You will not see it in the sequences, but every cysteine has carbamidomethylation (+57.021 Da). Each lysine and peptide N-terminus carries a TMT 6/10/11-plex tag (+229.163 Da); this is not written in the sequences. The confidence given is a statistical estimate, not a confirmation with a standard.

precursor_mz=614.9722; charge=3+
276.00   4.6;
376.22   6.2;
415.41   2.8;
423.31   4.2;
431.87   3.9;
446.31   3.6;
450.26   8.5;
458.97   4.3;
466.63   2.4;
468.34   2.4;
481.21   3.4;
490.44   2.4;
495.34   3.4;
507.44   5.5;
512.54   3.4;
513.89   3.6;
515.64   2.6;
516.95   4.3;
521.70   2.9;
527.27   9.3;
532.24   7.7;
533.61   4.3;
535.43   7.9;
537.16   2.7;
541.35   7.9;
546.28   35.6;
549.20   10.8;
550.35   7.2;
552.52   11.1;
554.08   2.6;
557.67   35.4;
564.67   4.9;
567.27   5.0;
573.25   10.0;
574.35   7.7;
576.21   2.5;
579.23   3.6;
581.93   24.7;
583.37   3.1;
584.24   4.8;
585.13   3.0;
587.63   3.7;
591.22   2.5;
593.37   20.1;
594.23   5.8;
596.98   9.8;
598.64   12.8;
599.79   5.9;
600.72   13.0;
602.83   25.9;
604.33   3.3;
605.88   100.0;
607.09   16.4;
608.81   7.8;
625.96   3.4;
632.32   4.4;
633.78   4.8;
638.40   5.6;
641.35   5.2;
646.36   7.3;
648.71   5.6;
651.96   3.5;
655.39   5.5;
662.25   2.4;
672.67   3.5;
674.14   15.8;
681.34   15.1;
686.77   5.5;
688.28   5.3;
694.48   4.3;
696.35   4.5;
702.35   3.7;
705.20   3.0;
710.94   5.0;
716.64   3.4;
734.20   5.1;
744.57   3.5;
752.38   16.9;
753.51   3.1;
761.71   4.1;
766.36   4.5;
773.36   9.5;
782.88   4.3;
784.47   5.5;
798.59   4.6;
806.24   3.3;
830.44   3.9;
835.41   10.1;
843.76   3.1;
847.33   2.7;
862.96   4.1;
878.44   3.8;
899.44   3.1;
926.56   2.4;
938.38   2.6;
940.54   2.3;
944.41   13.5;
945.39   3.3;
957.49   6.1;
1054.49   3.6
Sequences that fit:
1. SELDVGNFAEEFTR (prob. 0.99)
Chemical formula: C78[13C]4H124N19[15N]O28
Theoretical neutral mass: 1841.8998 Da
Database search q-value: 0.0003
Organism: Homo sapiens
Precursor neutral mass: 1841.895 Da
Stretches of unproven order: S1-E2, L3-D4, F12-R14
Fragment matches: 423.31 is y3, 446.31 is b2, 450.26 is y7++, 546.28 is b8++, 581.93 is b9++, 674.14 is b4, 681.34 is y5, 752.38 is y6, 753.51 is y6 iso1, 773.36 is b5, 830.44 is b6, 899.44 is y7, 944.41 is b7, 945.39 is b7 iso1

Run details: The analysed material came from Homo sapiens. Recorded for this sample: fraction: 18. Proteins were cut into peptides with trypsin. The instrument in this experiment was Orbitrap Fusion Lumos; ions were fragmented by CID. Fragment tolerance: 0.5 m/z.